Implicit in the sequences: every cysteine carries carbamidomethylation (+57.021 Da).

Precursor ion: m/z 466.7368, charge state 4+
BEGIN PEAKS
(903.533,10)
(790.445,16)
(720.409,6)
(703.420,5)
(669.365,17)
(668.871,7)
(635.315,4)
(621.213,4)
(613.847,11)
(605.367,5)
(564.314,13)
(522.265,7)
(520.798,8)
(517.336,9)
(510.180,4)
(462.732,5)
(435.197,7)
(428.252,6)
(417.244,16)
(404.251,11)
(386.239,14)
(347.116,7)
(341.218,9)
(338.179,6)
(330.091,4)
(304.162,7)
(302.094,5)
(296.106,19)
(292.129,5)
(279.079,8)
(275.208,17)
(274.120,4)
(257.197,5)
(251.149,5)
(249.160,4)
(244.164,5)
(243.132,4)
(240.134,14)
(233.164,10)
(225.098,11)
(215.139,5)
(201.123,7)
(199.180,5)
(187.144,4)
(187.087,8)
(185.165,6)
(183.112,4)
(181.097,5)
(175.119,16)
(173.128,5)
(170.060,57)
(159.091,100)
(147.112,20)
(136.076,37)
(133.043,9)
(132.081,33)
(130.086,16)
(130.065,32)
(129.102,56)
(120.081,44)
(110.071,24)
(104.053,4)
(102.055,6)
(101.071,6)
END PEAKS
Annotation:
147.112 → y1
275.208 → y2
404.251 → y3
517.336 → y4
703.420 → y5
790.445 → y6
903.533 → y7
520.798 → y8^2
564.314 → y9^2
613.847 → y10^2
347.116 → b2
510.180 → b3
129.102 → y1-H2O
130.086 → y1-NH3
257.197 → y2-H2O
386.239 → y3-H2O
668.871 → y11-H2O^2
669.365 → y11-NH3^2
621.213 → b4-NH3
173.128 → internal LS-CO
183.112 → internal LS-H2O
201.123 → internal LS
215.139 → internal LE-CO
225.098 → internal SH
243.132 → internal LE
251.149 → internal HL
274.120 → internal SW
292.129 → internal YQ
338.179 → internal SHL
101.071 → imm Q
102.055 → imm E
110.071 → imm H
133.043 → imm C(cam)
136.076 → imm Y
159.091 → imm W
Top hit: WCYQVSHLSWLEKK
Posterior probability: 99%
Calculated monoisotopic mass: 1862.9138 Da
Mass error: +2.3 ppm
Matched intensity: 58%
Bonds covered: 12 of 13
Taxon: Homo sapiens
Stretches of unproven order: W1-C2

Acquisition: The sample analysed here came from Homo sapiens. Conditions of this sample: material: cell line; strain: OVCA433. Digestion enzyme: trypsin. Fragmentation was done with HCD.